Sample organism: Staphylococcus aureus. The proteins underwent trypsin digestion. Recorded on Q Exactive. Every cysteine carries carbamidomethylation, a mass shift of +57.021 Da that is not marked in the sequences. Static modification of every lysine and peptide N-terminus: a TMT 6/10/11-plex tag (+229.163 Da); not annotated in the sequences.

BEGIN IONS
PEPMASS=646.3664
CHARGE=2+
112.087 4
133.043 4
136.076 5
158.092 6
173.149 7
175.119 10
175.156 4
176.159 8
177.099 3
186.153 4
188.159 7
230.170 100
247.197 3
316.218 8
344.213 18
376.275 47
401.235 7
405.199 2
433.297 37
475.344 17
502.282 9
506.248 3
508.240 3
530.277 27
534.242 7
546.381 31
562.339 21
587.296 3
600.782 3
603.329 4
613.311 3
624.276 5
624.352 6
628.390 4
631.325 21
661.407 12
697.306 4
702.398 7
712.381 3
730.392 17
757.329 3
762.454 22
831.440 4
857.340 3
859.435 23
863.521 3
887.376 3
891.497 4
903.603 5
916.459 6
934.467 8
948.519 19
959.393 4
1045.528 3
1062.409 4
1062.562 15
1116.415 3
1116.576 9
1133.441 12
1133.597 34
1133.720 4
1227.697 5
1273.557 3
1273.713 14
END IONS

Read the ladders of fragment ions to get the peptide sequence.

In neutral form, the 2+ precursor at m/z 646.3664 has a mass of 1290.718 Da.

y series (read from the C-terminus; start 19.018, water plus a proton):
y1 376.275: +357.257 = K(+229.16)
y2 433.297: +57.022 = G
y3 562.339: +129.042 = E
y4 661.407: +99.068 = V
y5 762.454: +101.047 = T
y6 891.497: +129.043 = E
y7 948.519: +57.022 = G
Mass difference, last y ion to MH+: 343.21 = N with the terminal +229.16

b series from the N-terminal end, starting value H+ (1.007):
b1 344.213: +343.206 = N with the terminal +229.16
b2 401.235: +57.022 = G
b3 530.277: +129.042 = E
b4 631.325: +101.048 = T
b5 730.392: +99.067 = V
b6 859.435: +129.043 = E
b7 916.459: +57.024 = G
From the end of the b ladder to the whole peptide (MH+, less water): 357.26 = K(+229.16)

Assigned peptide NGETVEGK, theoretical mass 1290.719 Da.

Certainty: 0.99
Ions assigned:
- y(1), 376.275
- y(2), 433.297
- y(3), 562.339
- y(4), 661.407
- y(5), 762.454
- y(6), 891.497
- y(7), 948.519
- b(1), 344.213
- b(2), 401.235
- b(3), 530.277
- b(4), 631.325
- b(5), 730.392
- b(6), 859.435
- b(7), 916.459
- b(4)-H2O, 613.311
- b(5)-H2O, 712.381
- a(1), 316.218
- a(3), 502.282
- a(4), 603.329
- a(5), 702.398
- a(6), 831.440
- cleaved tag, 230.170